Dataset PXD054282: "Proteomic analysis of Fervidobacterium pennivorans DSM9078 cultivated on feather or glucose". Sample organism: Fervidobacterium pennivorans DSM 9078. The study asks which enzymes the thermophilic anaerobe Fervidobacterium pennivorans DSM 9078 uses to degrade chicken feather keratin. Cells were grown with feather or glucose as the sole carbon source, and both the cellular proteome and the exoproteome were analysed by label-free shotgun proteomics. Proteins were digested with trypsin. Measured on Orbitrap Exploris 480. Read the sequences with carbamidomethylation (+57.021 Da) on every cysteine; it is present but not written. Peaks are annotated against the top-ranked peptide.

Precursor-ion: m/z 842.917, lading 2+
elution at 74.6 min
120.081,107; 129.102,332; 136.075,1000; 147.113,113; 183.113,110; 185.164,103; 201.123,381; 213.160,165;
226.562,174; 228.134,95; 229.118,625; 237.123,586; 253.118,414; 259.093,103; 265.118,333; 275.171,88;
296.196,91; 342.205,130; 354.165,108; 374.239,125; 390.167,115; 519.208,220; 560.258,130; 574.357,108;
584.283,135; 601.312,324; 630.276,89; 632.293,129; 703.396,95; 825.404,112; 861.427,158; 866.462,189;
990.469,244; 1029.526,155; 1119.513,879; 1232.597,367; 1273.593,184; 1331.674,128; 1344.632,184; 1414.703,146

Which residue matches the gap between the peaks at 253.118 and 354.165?
Peak-to-peak difference 101.047; matches threonine (T), residue mass 101.048.

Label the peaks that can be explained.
{"136.075": "imm. Y", "183.113": "internal-VT-18", "185.164": "internal-IV-28", "201.123": "internal-VT", "213.160": "internal-IV", "228.134": "internal-VQ", "237.123": "internal-TY-28", "253.118": "y2", "259.093": "internal-EE", "265.118": "internal-TY", "342.205": "internal-EIV", "354.165": "y3", "390.167": "internal-PYE", "519.208": "internal-PYEE", "560.258": "b9^2", "584.283": "b5-17", "601.312": "b5", "632.293": "internal-PYEEI", "861.427": "b7", "990.469": "b8", "1119.513": "b9", "1232.597": "b10", "1331.674": "b11", "1414.703": "b12-18"}

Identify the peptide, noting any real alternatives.
KVQNMPYEEIVTYA
Conf.: 99%

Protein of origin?
Pyridoxal 5'-phosphate synthase subunit PdxS (pdxS, H9UEX8), residues 172 to 185.

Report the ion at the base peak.
m/z 136.075 is assigned as imm. Y, that is, the immonium ion of tyrosine.